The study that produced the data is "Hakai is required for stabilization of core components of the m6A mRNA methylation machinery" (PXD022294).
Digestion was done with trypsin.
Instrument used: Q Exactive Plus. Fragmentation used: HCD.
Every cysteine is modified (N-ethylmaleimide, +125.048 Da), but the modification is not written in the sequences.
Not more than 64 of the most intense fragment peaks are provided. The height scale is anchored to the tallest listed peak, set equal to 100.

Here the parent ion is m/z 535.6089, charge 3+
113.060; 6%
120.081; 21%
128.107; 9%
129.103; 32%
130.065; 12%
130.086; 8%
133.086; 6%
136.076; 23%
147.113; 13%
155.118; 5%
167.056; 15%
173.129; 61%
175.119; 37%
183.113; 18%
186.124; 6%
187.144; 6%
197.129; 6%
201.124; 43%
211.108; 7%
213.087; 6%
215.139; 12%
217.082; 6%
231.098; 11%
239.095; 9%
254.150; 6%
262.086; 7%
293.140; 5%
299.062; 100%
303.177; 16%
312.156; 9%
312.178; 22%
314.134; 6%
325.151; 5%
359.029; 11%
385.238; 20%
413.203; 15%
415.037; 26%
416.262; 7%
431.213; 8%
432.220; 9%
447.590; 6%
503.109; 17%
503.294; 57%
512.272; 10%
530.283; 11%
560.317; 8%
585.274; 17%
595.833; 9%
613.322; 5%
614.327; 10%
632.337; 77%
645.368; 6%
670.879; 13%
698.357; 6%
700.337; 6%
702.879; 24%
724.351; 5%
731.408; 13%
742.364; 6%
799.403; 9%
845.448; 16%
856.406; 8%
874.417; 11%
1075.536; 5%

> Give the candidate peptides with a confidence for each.
- VTETVTENVESLQR - 99%

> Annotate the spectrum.
175.119	y1
303.177	y2
416.262	y3
503.294	y4
632.337	y5
731.408	y6
845.448	y7
1075.536	y9
201.124	b2
431.213	b4
530.283	b5
874.417	b8
614.327	y5-H2O
183.113	b2-H2O
312.156	b3-H2O
413.203	b4-H2O
512.272	b5-H2O
613.322	b6-H2O
742.364	b7-H2O
856.406	b8-H2O
173.129	a2
213.087	int. TE-H2O
217.082	int. ES
231.098	int. TE

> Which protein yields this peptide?
Muscle-specific protein 300 kDa, isoform G (Msp300, M9MRJ4), residues 2427 to 2440.

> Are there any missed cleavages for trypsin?
Missed cleavages: none.

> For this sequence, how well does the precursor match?
The calculated m/z equals 535.6091; accordingly, the error equals -0.3 ppm.

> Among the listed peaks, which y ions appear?
y1, y2, y3, y4, y5, y6, y7 and y9.